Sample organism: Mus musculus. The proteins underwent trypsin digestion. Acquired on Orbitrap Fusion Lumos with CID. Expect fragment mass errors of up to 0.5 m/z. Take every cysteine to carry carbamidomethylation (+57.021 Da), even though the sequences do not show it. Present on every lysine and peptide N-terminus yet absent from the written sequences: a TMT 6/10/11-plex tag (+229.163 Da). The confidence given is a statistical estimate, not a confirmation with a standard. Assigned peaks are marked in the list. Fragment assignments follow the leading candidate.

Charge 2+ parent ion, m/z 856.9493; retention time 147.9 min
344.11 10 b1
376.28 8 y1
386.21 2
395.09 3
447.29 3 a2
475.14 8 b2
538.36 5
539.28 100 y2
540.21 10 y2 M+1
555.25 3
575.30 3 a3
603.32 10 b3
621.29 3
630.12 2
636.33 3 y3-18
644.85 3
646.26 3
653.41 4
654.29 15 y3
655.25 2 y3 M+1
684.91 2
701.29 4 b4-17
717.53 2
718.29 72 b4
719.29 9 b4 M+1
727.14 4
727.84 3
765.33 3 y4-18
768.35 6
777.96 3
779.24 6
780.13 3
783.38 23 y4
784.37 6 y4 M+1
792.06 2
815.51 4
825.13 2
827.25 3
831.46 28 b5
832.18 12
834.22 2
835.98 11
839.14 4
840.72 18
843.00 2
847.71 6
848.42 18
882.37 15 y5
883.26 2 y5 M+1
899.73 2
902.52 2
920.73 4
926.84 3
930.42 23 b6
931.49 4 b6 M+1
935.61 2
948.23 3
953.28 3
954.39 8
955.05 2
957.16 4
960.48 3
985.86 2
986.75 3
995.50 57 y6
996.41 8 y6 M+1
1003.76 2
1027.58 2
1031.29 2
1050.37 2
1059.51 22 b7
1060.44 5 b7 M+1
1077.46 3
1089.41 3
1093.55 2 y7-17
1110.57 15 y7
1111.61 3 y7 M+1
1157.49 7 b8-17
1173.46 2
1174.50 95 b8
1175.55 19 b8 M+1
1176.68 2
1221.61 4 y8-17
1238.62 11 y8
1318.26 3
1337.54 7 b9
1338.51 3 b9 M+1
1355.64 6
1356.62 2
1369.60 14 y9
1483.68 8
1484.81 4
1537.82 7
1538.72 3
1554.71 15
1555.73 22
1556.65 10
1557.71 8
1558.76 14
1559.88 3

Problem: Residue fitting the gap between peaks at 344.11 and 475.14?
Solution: The two peaks differ by 131.03; this matches methionine (M), residue mass 131.04.

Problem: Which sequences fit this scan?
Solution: NMQDLVEDYK
Chance of being right: 99%

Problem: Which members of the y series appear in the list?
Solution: y1, y2, y3, y4, y5, y6, y7, y8 and y9.